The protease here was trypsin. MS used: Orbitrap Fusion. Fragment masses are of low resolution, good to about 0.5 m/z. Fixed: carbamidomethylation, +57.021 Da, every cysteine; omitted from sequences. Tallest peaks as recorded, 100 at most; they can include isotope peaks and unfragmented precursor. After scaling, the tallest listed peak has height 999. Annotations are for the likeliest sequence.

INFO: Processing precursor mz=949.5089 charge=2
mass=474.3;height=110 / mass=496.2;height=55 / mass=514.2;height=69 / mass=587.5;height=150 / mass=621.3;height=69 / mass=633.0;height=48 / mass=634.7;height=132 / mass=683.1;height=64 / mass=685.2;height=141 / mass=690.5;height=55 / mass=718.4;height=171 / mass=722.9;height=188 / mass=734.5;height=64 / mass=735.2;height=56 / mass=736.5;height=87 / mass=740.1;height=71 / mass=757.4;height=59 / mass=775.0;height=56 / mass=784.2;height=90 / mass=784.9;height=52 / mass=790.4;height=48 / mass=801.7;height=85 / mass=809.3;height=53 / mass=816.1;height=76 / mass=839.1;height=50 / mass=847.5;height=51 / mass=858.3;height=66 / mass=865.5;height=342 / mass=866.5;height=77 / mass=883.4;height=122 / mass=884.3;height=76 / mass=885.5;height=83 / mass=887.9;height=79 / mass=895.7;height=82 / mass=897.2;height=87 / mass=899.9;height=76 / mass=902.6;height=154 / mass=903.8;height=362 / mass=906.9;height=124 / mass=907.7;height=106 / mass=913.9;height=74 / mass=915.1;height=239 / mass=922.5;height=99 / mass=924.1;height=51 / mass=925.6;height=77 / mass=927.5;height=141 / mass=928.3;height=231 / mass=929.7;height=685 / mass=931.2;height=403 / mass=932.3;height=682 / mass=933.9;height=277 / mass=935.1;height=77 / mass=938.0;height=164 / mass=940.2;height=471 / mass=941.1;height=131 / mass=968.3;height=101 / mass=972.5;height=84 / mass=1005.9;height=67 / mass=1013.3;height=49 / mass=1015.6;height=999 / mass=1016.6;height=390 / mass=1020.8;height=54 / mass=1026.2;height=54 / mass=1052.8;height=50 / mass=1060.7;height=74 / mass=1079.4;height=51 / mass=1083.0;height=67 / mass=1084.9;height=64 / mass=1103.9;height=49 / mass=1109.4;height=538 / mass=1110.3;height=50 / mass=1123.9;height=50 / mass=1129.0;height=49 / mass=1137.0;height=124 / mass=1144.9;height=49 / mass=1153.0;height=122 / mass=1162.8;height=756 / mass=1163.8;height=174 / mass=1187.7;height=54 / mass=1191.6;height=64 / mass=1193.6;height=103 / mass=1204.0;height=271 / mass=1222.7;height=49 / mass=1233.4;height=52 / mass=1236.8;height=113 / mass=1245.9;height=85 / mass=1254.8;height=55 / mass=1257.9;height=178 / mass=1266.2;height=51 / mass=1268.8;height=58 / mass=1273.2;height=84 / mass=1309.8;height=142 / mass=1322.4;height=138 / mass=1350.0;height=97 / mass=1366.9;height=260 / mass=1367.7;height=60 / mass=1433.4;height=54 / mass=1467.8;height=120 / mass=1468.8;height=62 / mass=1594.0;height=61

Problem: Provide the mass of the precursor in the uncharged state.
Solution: 1897.003 Da, from (m/z − 1.00728) × 2.

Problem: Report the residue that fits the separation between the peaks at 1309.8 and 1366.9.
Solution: They sit 57.1 apart, and that matches glycine (G) (residue mass 57.0).

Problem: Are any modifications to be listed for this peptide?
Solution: No modifications to list.

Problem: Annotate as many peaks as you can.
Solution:
718.4	b7-H2O or y7
734.5	y14++
736.5	b7
784.2	y15++
865.5	b8-H2O
940.2	parent-H2O++
1015.6	y10
1016.6	y10 isotope
1162.8	y11
1163.8	y11 isotope
1309.8	y12
1366.9	y13
1367.7	y13 isotope
1467.8	y14
1468.8	y14 isotope
1594.0	b15

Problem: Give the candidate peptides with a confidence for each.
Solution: IMSVTGFFPVTTIAQGTK
Probability correct: 99%